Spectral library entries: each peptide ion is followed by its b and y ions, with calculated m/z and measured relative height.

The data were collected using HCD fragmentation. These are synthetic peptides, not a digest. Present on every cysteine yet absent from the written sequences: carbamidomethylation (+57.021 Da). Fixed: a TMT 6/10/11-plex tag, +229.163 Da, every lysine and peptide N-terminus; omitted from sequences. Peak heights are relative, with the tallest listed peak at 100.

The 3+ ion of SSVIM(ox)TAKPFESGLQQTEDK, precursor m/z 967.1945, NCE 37
317.202 19 b1
376.276 100 y1
404.234 26 b2
491.303 25 y2
503.303 48 b3
616.387 36 b4
620.345 15 y3
646.886 22 b8++
721.393 21 y4
763.422 4 b5
804.409 2 y12++
833.468 5 b11++
849.452 18 y5
864.470 4 b6
977.510 13 y6
983.038 7 y13++
1018.557 16 y14++
1069.081 4 y15++
1090.594 6 y7
1147.616 10 y8
1234.648 12 y9
1363.690 4 y10
1607.811 12 y12

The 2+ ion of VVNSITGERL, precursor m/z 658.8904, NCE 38
132.102 10 y1
288.203 38 y2
329.239 100 b1
428.307 33 b2
474.267 10 y4
542.350 24 b3
575.315 14 y5
629.382 67 b4
688.399 5 y6
742.466 33 b5
775.431 14 y7
843.514 19 b6
889.474 29 y8
988.542 48 y9
1029.578 19 b8

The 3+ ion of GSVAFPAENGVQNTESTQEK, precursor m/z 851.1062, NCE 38
287.192 3 b1
374.224 7 b2
376.276 40 y1
473.292 22 b3
505.318 27 y2
544.329 70 b4
633.377 15 y3
691.398 100 b5
734.425 14 y4
821.457 25 y5
859.488 11 b7
950.499 17 y6
988.530 11 b8
1051.547 7 y7
1102.573 6 b9
1159.594 8 b10
1165.590 7 y8
1258.663 6 b11
1293.648 4 y9

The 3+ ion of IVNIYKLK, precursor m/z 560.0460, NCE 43
343.254 100 b1
376.276 77 y1
423.812 9 y3++
442.323 45 b2
489.360 62 y2
505.344 25 y4++
556.366 73 b3
561.886 14 y5++
595.389 23 b6++
618.908 34 y6++
651.931 8 b7++
668.442 61 y7++
669.450 49 b4
832.513 17 b5
846.618 12 y3
1009.681 15 y4
1122.765 4 y5
1236.808 5 y6